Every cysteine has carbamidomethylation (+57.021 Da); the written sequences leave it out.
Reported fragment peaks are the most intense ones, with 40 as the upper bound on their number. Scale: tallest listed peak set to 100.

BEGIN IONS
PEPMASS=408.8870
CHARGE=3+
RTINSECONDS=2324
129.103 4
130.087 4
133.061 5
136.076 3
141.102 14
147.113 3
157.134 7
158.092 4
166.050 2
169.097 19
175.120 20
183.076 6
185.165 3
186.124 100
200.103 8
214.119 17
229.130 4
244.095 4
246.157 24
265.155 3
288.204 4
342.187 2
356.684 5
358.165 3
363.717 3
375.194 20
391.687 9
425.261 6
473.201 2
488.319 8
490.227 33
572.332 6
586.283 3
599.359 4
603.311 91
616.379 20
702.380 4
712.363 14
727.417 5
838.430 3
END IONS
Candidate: ALTTADKYVDK
Match confidence: 60%
Peak annotations: 147.113 y1 | 838.430 y7 | 129.103 y1-H2O | 130.087 y1-NH3 | 375.194 y6-H2O++ | 342.187 b7-H2O++ | 157.134 a2 | 136.076 Y immonium

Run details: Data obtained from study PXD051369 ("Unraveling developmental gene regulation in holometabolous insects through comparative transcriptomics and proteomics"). The sample material stems from Bombyx mori. Experimental condition: material: whole animal; time: pupa, day 3 post-pupation; stage: pupa. The proteins underwent trypsin digestion. For these measurements the instrument was Orbitrap Exploris 480 and fragmentation was done by HCD.